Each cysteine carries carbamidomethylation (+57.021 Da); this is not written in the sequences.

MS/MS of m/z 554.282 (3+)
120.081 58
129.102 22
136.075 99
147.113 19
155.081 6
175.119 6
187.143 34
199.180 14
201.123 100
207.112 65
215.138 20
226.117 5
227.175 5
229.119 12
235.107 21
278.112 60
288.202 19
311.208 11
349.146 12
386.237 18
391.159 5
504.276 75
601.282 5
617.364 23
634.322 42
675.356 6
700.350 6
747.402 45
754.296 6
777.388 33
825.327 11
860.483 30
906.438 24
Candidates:
- LLQDWVECLSELR (99%)
Chemical formula: C73H117N19O23S | Bonds covered: 7 of 12 | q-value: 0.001 | Protein match: Thiamine triphosphatase (ygiF, Q88CJ4) | Stretches of unproven order: Q3-V6, S10-E11
Ion assignments:
- y1, 175.119
- a2, 199.180
- b2, 227.175
- y2, 288.202
- y4, 504.276
- y5, 617.364
- y6, 777.388
- y7, 906.438

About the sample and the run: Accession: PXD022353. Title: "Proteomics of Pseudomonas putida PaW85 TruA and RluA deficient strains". The origin of the sample is Pseudomonas putida KT2440. Conditions of this sample: strain: PaW85 (KT2440 isogenic); material: whole cells; genotype: rluA deletion; medium: M9 glucose + casamino acids; time: mid-log phase. Proteolytic enzyme: trypsin. The peptides were measured on LTQ Orbitrap XL.